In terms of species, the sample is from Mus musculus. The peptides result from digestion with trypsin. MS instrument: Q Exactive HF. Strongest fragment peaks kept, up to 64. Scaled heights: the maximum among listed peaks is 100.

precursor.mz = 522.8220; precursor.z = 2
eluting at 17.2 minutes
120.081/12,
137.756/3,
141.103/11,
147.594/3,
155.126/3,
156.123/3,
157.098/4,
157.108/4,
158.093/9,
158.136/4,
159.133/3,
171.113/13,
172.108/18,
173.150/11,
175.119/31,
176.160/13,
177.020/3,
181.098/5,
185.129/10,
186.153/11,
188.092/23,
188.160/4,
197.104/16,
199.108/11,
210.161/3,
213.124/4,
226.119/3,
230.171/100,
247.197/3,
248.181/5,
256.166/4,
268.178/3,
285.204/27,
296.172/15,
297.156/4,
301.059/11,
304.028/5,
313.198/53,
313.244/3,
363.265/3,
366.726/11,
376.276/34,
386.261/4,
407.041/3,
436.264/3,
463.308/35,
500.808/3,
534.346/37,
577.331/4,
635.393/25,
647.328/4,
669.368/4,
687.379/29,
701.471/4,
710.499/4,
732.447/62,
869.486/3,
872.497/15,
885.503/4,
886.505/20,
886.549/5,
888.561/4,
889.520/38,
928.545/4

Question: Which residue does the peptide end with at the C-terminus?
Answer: K, lysine.

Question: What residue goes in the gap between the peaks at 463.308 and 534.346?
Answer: The observed gap, 71.038, agrees with the residue mass of alanine (A), 71.037.

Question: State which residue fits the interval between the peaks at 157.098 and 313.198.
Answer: Spacing 156.100 -> arginine (R), residue mass 156.101.

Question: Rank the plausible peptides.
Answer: {"VGRPTASK[+229.1629]": 0.99}

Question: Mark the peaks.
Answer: [(157.098, "b2"), (230.171, "tag ion"), (285.204, "a3"), (296.172, "b3-NH3"), (313.198, "b3"), (366.726, "y5²⁺"), (376.276, "y1"), (436.264, "y6-NH3²⁺"), (463.308, "y2"), (534.346, "y3"), (635.393, "y4"), (669.368, "b7"), (732.447, "y5"), (928.545, "y7-NH3")]